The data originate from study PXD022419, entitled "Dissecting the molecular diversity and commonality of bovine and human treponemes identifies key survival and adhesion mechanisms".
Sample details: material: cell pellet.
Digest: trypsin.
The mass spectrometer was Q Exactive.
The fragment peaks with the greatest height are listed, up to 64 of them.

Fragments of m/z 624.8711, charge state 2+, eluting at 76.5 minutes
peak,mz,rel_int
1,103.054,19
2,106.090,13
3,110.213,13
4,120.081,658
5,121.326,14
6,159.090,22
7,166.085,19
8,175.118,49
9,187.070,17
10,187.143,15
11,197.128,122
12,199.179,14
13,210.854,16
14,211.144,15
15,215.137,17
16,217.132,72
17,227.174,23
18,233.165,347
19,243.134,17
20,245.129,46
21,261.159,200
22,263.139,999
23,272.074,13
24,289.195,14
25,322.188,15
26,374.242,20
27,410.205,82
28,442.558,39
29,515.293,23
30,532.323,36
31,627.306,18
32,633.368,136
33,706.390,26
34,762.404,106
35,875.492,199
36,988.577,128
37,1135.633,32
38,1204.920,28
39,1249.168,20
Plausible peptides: {"IFILETPLFR": "99%"}
Modified residues: none
Elemental formula: C62H97N13O14
Calculated mass: 1247.7278 Da
Precursor error: -0.1 ppm
Matched intensity: 56%
Backbone bonds with an ion: 8 of 9
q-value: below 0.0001
Assigned peaks: F immonium at 120.08; y1 at 175.12; internal IL-CO at 199.18; internal PL at 211.14; internal LE-CO at 215.14; internal IL at 227.17; a2 at 233.17; internal LE at 243.13; b2 at 261.16; y2 at 322.19; b3 at 374.24; y4-NH3 at 515.29; y4 at 532.32; y5 at 633.37; y6 at 762.40; y7 at 875.49; y8 at 988.58; y9 at 1135.63